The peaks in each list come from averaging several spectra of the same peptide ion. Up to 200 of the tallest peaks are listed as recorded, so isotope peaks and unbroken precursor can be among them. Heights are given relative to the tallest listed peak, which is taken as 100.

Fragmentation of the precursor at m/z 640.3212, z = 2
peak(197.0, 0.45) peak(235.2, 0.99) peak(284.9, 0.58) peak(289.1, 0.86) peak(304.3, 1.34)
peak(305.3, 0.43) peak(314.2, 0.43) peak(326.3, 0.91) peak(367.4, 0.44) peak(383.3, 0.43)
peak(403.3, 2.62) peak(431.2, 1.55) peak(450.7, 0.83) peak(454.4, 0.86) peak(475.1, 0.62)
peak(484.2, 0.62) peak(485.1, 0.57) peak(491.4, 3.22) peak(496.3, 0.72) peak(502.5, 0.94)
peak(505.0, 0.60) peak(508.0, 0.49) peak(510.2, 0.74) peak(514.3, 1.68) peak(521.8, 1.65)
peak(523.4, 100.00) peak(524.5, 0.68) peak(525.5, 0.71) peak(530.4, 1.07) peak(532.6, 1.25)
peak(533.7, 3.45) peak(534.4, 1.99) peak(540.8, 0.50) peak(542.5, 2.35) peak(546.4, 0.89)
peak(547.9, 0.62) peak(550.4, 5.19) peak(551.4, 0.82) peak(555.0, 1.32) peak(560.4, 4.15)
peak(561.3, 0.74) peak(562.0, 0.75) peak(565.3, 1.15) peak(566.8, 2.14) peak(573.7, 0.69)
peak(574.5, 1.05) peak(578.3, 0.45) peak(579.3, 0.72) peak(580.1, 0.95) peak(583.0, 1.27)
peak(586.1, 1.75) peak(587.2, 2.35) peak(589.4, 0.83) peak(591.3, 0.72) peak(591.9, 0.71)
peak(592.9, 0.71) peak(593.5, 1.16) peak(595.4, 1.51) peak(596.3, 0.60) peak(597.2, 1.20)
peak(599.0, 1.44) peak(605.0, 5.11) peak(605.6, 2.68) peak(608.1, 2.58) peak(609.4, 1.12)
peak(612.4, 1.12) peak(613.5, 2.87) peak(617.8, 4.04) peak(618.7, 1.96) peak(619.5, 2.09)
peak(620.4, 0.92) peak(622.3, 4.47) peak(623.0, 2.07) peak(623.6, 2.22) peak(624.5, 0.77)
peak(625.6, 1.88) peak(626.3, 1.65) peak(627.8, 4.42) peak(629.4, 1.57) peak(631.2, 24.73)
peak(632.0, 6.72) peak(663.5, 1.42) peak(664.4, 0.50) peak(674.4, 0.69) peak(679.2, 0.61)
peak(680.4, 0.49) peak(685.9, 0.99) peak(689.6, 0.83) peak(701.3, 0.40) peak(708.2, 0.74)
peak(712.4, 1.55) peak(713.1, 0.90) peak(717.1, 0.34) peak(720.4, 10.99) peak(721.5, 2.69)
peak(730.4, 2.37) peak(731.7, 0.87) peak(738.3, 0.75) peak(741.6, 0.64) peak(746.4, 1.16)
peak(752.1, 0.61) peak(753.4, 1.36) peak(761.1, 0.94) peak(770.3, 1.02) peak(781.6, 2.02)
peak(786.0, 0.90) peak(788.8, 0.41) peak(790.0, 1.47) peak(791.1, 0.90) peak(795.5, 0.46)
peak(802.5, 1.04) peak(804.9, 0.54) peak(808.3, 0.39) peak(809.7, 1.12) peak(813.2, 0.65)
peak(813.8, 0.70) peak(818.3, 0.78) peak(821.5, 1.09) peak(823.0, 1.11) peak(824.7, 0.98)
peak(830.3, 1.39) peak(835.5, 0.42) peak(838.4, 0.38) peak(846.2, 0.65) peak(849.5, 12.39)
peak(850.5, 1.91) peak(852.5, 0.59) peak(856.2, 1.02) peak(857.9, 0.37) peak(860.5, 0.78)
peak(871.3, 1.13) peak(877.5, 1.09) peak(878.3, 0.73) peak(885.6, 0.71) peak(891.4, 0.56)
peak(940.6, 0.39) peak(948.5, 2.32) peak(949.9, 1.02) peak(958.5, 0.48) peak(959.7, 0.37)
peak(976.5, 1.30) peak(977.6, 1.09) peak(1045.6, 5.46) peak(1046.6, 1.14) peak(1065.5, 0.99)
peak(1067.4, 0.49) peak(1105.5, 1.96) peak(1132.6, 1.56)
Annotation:
550.4 → y4
720.4 → y6 +GI
849.5 → y7 +E
1045.6 → y9 +PV
523.4 → y9++
566.8 → y10++ +S
560.4 → b5
730.4 → b7 +GI
631.2 → prec-H2O++
551.4 → y4 M+1
561.3 → b5 M+1
721.5 → y6 M+1
850.5 → y7 M+1
1046.6 → y9 M+1
Peptide: FSPVEGIM(ox)VER, probability 0.99
PTMs: oxidation on M8 | Formula: C56H90N14O18S | Matched intensity: 52% | Bond coverage: 5 of 10 | Protein: Helicase sen1 (sen1, Q92355) | Order taken from the database: P3-V4, G6-I7, M8-R11

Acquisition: This sample is of Schizosaccharomyces pombe origin. Fragmentation type: CID. Expect fragment mass errors of up to 0.5 m/z.